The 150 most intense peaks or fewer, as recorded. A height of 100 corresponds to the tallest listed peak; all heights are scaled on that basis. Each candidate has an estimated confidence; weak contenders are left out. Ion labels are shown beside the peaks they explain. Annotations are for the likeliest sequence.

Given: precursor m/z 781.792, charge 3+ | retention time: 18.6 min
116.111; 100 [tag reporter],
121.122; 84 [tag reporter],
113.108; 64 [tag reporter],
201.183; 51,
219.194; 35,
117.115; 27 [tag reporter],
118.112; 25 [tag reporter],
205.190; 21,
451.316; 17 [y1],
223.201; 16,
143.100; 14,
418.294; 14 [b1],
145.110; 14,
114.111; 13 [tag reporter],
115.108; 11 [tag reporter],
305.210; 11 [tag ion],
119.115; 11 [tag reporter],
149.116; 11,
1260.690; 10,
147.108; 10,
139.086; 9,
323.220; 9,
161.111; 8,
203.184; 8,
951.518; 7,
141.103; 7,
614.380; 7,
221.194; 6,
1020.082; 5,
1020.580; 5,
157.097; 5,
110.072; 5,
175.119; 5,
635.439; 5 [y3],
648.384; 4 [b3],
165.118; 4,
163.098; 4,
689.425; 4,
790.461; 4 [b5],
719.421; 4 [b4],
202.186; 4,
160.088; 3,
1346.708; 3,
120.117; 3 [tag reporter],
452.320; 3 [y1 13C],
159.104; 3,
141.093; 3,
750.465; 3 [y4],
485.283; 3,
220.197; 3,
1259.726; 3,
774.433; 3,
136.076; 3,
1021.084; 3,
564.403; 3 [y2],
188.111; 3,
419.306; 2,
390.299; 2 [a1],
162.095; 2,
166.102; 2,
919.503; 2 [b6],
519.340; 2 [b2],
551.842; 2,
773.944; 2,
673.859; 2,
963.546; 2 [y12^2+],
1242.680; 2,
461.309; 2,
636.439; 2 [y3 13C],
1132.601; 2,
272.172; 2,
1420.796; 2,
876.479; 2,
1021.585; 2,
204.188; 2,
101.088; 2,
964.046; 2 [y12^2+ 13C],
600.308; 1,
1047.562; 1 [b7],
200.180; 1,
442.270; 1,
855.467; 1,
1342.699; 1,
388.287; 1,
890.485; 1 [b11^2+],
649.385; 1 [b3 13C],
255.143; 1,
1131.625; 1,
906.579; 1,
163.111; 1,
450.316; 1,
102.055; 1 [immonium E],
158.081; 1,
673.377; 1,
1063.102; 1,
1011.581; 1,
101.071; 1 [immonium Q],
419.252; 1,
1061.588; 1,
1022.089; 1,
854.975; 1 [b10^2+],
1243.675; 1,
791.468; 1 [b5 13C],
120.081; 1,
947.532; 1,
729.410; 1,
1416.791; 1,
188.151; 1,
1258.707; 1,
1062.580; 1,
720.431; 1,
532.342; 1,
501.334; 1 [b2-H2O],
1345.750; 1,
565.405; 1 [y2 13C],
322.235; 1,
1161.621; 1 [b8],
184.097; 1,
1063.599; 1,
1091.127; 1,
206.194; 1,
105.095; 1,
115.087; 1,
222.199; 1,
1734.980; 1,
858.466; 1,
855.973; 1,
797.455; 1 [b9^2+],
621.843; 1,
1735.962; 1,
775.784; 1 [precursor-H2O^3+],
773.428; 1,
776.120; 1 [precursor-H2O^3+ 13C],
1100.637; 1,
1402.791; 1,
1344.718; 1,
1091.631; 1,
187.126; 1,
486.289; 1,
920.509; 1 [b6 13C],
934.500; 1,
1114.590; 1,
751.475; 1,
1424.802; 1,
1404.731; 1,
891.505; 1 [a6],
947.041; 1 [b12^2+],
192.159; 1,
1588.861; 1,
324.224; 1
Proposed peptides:
* [iTRAQ8plex]-LTEAAEQNK[iTRAQ8plex]DAIK[iTRAQ8plex] (prob. 0.99)
Modifications: an iTRAQ 8-plex tag on the N-terminus, an iTRAQ 8-plex tag on K9 and an iTRAQ 8-plex tag on K13; Molecular formula: C81[13C]21H175N26[15N]3O32; Matched intensity: 52%; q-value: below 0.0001; Protein match: Neurofilament medium chain a (A0A3Q1HS12); Species: Acanthochromis polyacanthus

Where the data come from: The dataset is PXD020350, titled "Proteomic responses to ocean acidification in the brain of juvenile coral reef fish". Sample species: Acanthochromis polyacanthus. Sample details: material: whole brain; time: juvenile, 5 weeks old; extract: protein, tryptic peptides, SCX fractionated; mixed channels: control and elevated CO2 (short-term, long-term, inter-generational) for sensitive and tolerant parental phenotypes. The digestion used trypsin. Tandem mass spectra were obtained on Q Exactive HF.